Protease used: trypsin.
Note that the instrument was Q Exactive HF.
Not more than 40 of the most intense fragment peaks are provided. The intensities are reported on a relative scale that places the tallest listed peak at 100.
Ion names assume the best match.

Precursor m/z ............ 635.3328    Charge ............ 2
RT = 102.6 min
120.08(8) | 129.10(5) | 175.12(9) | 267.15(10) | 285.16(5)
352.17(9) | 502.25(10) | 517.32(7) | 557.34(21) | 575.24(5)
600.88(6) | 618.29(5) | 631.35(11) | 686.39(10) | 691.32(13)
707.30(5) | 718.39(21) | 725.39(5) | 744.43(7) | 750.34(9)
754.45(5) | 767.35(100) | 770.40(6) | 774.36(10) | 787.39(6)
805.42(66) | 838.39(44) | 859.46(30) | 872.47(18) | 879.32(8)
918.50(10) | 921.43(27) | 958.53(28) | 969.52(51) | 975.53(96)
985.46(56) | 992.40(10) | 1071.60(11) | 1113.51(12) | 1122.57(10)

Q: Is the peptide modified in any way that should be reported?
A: No, there is none to report.

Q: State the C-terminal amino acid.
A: Arginine, R.

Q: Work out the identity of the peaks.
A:
175.12	y1 +R
631.35	y6
718.39	y7 +S
805.42	y8 +S
918.50	y9 +L
975.53	y10 +G
352.17	b3 +FFG
267.15	a2
120.08	immonium F

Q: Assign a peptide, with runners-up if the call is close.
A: FFGLSSGQATVR (confident, 99%)